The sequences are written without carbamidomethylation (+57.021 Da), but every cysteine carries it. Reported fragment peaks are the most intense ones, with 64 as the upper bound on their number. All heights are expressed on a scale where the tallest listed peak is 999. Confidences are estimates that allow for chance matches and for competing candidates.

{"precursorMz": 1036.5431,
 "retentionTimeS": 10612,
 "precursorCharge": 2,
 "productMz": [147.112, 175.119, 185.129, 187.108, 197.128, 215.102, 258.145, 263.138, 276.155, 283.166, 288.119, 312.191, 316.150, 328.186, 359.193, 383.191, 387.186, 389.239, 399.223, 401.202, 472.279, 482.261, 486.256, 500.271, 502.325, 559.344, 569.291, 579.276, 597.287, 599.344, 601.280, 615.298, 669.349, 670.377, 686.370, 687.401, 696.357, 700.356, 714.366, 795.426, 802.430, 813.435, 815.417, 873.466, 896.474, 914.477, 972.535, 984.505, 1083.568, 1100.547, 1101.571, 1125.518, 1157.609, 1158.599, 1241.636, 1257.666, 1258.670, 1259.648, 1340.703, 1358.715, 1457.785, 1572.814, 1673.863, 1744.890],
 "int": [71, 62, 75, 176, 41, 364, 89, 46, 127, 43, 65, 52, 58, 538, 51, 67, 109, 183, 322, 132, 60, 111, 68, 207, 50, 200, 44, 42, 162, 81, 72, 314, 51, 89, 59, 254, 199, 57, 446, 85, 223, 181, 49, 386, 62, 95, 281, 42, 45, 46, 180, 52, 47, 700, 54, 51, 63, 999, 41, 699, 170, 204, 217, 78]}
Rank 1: DVLATDVVTGEVADQGLIEK (confidence 99%)
Chemical formula: C89H150N22O34 | Theoretical neutral mass: 2071.0685 Da | Mass error: +1.5 ppm | Explained intensity: 89% | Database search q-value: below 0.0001 | Precursor neutral mass: 2071.072 Da | Order not shown by the fragments: D1-V2
Annotation: [(147.112, "y1"), (185.129, "int. LA"), (187.108, "a2"), (215.102, "b2"), (258.145, "y2-H2O"), (276.155, "y2"), (288.119, "int. ATD"), (316.150, "int. TDV"), (328.186, "b3"), (387.186, "int. ATDV"), (389.239, "y3"), (399.223, "b4"), (401.202, "int. LATD"), (472.279, "a5"), (482.261, "b5-H2O"), (500.271, "b5"), (502.325, "y4"), (559.344, "y5"), (597.287, "b6-H2O"), (615.298, "b6"), (670.377, "y6-NH3"), (686.370, "a7"), (687.401, "y6"), (696.357, "b7-H2O"), (714.366, "b7"), (795.426, "b8-H2O"), (802.430, "y7"), (813.435, "b8"), (873.466, "y8"), (896.474, "b9-H2O"), (914.477, "b9"), (972.535, "y9"), (1083.568, "y10-H2O"), (1100.547, "b11"), (1101.571, "y10"), (1158.599, "y11"), (1241.636, "y12-H2O"), (1259.648, "y12"), (1340.703, "y13-H2O"), (1358.715, "y13"), (1457.785, "y14"), (1572.814, "y15"), (1673.863, "y16"), (1744.890, "y17")]

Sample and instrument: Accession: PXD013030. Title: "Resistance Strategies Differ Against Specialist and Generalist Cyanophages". Sample details: organism: Synechococcus; treatment: cyanophage infection. The peptides come from proteins digested with trypsin. Acquired on Q Exactive with HCD.